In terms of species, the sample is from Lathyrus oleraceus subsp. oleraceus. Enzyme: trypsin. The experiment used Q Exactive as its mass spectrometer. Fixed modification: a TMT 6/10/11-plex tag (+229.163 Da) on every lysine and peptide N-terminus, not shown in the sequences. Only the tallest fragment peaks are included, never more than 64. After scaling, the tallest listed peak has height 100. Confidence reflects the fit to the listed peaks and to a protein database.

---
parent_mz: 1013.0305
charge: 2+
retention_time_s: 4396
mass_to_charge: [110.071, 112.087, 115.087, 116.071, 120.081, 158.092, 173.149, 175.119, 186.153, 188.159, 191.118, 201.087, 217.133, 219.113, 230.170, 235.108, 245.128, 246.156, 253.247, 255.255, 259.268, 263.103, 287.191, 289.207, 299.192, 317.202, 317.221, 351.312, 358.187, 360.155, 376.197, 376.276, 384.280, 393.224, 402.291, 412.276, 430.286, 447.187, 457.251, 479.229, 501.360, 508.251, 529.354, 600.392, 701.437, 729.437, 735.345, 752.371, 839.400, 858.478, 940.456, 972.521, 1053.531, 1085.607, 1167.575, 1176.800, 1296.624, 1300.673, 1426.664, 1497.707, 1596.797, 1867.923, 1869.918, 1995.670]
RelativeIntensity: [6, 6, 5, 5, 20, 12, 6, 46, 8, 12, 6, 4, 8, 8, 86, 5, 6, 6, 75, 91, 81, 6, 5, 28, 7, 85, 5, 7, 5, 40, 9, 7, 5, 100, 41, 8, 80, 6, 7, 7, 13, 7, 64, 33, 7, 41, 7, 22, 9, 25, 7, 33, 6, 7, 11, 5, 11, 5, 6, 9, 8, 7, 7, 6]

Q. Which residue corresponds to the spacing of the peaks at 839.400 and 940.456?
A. Subtraction gives 101.056, which matches the residue mass of threonine (T) (101.048).

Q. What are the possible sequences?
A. SIVAEENLTSPFDFAR [99%]

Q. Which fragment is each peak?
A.
y3 393.224
tag ion 230.170
b1 317.202
b2 430.286
b3 529.354
y1 175.119
a2 402.291
b5 729.437
int. PFD 360.155
b7 972.521
b4 600.392
a1 289.207
b6 858.478
y6 752.371
Imm-F 120.081
a3 501.360
y1-NH3 158.092
y11 1296.624
y10 1167.575
y3-NH3 376.197
y7 839.400
b2-H2O 412.276
int. FA 219.113
int. PF-CO 217.133
y8 940.456
y6-NH3 735.345
y4 508.251
a5 701.437
b8 1085.607
Imm-R-NH3 112.087
y9 1053.531
int. SPFD 447.187
int. FD 263.103
int. FA-CO 191.118
int. PF 245.128
y2 246.156
int. FD-CO 235.108
int. AE 201.087

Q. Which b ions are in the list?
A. b1, b2, b3, b4, b5, b6, b7 and b8.

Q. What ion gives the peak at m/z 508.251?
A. The peak at m/z 508.251 is the ion y4, which here means the last 4 residues (DFAR), charge 1+.

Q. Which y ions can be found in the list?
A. y1, y2, y3, y4, y6, y7, y8, y9, y10 and y11.